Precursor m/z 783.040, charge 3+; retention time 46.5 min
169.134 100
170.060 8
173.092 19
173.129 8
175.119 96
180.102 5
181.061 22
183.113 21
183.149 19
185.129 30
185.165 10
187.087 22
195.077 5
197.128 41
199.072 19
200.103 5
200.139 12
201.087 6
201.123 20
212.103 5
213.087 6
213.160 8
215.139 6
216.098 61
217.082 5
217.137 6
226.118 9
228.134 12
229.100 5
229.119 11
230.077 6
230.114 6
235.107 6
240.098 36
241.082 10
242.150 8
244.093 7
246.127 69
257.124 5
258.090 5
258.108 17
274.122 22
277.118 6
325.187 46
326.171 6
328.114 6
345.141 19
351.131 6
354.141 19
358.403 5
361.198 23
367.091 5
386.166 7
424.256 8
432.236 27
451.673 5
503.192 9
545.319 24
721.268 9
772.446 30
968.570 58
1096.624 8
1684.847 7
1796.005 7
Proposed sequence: C(cam)LNDSMWSQEQPVQVLAWR
Certainty: 99%
Alternatives: nothing close
Mods: carbamidomethylation on C1 | Molecular formula: C102H155N29O31S2 | Share of listed intensity explained: 40% | Bond coverage: 10 of 18 | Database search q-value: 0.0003 | Observed mass: 2346.098 Da | Order taken from the database: C1-L2, N3-D4, S5-M6, W7-E10, P12-V13, Q14-V15
Peak labels: y1 175.119; y2 361.198; y3 432.236; y4 545.319; y6 772.446; y8 968.570; y9 1096.624; b2 274.122; b4 503.192; b6 721.268; a2 246.127; QPV internal 325.187; SQE internal 345.141; QEQ internal 386.166; PVQV internal 424.256

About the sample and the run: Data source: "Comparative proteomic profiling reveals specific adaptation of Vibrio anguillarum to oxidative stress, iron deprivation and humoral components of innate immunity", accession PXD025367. This sample is of Vibrio anguillarum origin. Digestion enzyme: trypsin. Recorded with HCD fragmentation (instrument: Q Exactive).